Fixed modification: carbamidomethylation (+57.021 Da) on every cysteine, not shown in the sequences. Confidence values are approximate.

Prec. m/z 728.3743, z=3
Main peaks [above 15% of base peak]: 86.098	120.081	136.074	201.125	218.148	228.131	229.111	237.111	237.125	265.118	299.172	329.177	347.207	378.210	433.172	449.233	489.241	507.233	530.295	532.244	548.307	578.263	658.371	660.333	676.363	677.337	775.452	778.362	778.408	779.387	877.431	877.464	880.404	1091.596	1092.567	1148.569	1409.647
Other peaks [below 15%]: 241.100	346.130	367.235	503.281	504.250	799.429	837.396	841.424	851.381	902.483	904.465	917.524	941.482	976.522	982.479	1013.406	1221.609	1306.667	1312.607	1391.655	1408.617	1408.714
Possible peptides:
1. TYLAVQVPYGDVVTVACEAK (confidence 0.99)
PTMs: only the fixed ones; Chemical formula: C98H155N23O31S; Calculated mass: 2182.0980 Da; Precursor error: +1.4 ppm; Explained intensity: 58%; Backbone bonds with an ion: 13 of 19; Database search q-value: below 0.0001; Protein match: Matrix-remodeling-associated protein 5 (MXRA5, Q9NR99); Measured neutral mass: 2182.101 Da; Order not shown by the fragments: T1-Y2, L3-A4, V7-Y9, C17-E18, A19-K20
Explained peaks: 86.10 -> imm. L/I, 136.07 -> imm. Y, 201.13 -> y2-NH3, 218.15 -> y2, 237.13 -> a2, 265.12 -> b2, 299.17 -> int. AVQ, 329.18 -> y3-H2O, 433.17 -> int. PYGD, 449.23 -> b4, 507.23 -> y4, 530.30 -> b5-H2O, 532.24 -> int. PYGDV, 548.31 -> b5, 578.26 -> y5, 676.36 -> b6, 677.34 -> y6, 778.36 -> y7, 877.43 -> y8, 976.52 -> y9, 1092.57 -> b10, 1148.57 -> y11, 1306.67 -> b12, 1391.66 -> y13-NH3

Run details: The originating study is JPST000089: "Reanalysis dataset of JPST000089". The sample is from Homo sapiens. Sample details: strain: TIG-120; material: dermal fibroblast cells. Cleavage enzyme: trypsin. The measurements were made on TripleTOF 5600.